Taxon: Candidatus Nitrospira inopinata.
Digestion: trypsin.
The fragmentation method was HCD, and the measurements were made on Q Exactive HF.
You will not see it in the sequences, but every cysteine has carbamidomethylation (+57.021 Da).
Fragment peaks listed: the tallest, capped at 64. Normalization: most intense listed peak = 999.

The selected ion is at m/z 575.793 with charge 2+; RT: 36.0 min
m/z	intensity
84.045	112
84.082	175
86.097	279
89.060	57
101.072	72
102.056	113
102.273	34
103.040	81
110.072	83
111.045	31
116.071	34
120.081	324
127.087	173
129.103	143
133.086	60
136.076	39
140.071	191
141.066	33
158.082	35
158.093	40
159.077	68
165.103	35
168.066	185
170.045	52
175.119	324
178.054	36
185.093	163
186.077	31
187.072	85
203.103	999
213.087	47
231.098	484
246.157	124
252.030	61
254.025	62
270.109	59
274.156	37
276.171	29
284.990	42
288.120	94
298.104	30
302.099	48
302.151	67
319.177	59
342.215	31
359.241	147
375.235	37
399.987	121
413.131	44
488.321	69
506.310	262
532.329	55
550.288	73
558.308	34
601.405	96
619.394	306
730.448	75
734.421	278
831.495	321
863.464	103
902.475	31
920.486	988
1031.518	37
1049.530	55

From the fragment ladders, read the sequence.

The precursor at m/z 575.793, charge 2+, has a neutral mass of 1149.571 Da.

y series (read from the C-terminus; start 19.018, water plus a proton):
y1 175.119: +156.101 = R
y2 246.157: +71.038 = A
y3 359.241: +113.084 = L/I
y4 506.310: +147.069 = F
y5 619.394: +113.084 = L/I
y6 734.421: +115.027 = D
y7 863.464: +129.043 = E
y8 920.486: +57.022 = G
y9 1049.530: +129.044 = E
Delta mass, final y ion to intact peptide (MH+): 101.05 = T

Reading from the N-terminal end, the b series starts at a proton (1.007):
b2 231.098: +230.091 = possibly E + T, or M + V
b3 288.120: +57.022 = G

The matching sequence is TEGEDLFLAR, which has a calculated mass of 1149.567 Da. Note that the steps do not separate L from I.

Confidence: 99%
Interpreted peaks: a2+ (203.103), y8+ (920.486), b2+ (231.098), immonium F (120.081), y1+ (175.119), y5+ (619.394), immonium L/I (86.097), y6+ (734.421), y4+ (506.310), y3+ (359.241), y2+ (246.157), immonium E (102.056), immonium E-H2O (84.045), y7+ (863.464), b3+ (288.120), EG internal (187.072), EG-CO internal (159.077), b3-H2O+ (270.109), y9+ (1049.530), GED internal (302.099), b2-H2O+ (213.087), y1-NH3+ (158.093), y9-H2O+ (1031.518), y3-NH3+ (342.215), y8-H2O+ (902.475)